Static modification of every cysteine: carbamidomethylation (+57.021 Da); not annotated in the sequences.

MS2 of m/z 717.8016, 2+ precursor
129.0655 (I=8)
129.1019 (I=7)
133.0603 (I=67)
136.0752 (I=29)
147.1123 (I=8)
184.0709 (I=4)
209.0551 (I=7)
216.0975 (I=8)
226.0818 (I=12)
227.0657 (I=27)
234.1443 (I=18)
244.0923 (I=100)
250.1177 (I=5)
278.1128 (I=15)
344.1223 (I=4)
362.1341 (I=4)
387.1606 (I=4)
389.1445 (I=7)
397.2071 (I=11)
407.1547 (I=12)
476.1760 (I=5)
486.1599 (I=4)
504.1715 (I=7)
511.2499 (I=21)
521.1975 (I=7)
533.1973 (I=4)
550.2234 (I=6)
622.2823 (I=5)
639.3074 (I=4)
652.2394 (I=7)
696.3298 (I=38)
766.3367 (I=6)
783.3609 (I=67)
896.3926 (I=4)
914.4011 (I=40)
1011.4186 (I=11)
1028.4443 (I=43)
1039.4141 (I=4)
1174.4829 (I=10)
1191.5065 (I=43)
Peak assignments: 147.1123 is y1 | 234.1443 is y2 | 397.2071 is y3 | 511.2499 is y4 | 639.3074 is y5 | 696.3298 is y6 | 783.3609 is y7 | 914.4011 is y8 | 1028.4443 is y9 | 1191.5065 is y10 | 244.0923 is b2 | 407.1547 is b3 | 521.1975 is b4 | 652.2394 is b5 | 129.1019 is y1-H2O | 622.2823 is y5-NH3 | 766.3367 is y7-NH3 | 896.3926 is y8-H2O | 1011.4186 is y9-NH3 | 1174.4829 is y10-NH3 | 226.0818 is b2-H2O | 227.0657 is b2-NH3 | 389.1445 is b3-H2O | 504.1715 is b4-NH3 | 216.0975 is a2 | 250.1177 is internal YN-CO | 278.1128 is internal YN | 387.1606 is internal SGQN | 136.0752 is imm(Y)
Peptide call: DQYNMSGQNYSK (prob. 0.99)
PTMs: none
Chemical formula: C59H87N17O23S
Calculated monoisotopic mass: 1433.5881 Da
Explained intensity: 83%
Bonds covered: 10 of 11
Protein match: Oleosin Bn-V (P29109)
Position in protein: 30-41

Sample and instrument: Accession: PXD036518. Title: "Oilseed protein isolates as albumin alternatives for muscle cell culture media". Sample details: organism: Brassica napus; material: rapeseed protein isolate; extract: alkaline extraction, acid precipitation, soluble at pH 7.2, ultrafiltration 3 kDa. Digest: trypsin. MS2 spectra: HCD, acquired on Orbitrap Exploris 480.